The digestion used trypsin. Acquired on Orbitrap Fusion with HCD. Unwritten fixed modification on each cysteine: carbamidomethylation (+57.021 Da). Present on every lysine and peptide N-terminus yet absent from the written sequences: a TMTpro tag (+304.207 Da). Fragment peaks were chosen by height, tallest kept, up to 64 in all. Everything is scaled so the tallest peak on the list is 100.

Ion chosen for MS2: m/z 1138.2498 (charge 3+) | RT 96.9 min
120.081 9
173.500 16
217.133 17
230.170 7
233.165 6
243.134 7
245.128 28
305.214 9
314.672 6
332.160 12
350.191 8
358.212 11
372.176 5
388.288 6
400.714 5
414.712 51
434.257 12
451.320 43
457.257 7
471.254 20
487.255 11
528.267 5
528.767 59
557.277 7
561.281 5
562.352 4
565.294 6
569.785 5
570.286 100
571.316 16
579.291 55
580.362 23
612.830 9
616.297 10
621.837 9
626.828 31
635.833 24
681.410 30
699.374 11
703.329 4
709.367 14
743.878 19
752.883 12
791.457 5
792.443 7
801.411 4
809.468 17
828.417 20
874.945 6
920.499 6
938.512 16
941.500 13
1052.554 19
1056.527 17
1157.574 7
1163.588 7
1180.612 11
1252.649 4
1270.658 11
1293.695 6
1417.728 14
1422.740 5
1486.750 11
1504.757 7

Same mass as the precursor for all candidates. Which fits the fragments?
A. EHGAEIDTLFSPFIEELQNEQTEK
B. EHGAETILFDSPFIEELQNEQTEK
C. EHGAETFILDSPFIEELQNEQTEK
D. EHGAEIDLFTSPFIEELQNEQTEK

Option A. b and y ions matched to peaks: 30 for A, 22 for B, 22 for C and 26 for D.

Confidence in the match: 99%
What each peak is:
- imm(F), 120.08
- PF-CO internal, 217.13
- EI internal, 243.13
- PF internal, 245.13
- whole tag, 305.21
- b3++, 314.67
- FSP internal, 332.16
- b4++, 350.19
- PFI internal, 358.21
- IEE internal, 372.18
- b5++, 414.71
- b1, 434.26
- y1, 451.32
- b6++, 471.25
- PFIE internal, 487.26
- b7++, 528.77
- y2-H2O, 562.35
- b8-H2O++, 570.29
- b2, 571.32
- b8++, 579.29
- y2, 580.36
- PFIEE internal, 616.30
- b9-H2O++, 626.83
- b9++, 635.83
- y3, 681.41
- b4, 699.37
- b10++, 709.37
- b11-H2O++, 743.88
- b11++, 752.88
- y4-H2O, 791.46
- y4-NH3, 792.44
- b12++, 801.41
- y4, 809.47
- b5, 828.42
- b13++, 874.95
- y5-H2O, 920.50
- y5, 938.51
- b6, 941.50
- y6, 1052.55
- b7, 1056.53
- b8, 1157.57
- y7-NH3, 1163.59
- y7, 1180.61
- b9-H2O, 1252.65
- b9, 1270.66
- y8, 1293.70
- b10, 1417.73
- y9, 1422.74
- b11-H2O, 1486.75
- b11, 1504.76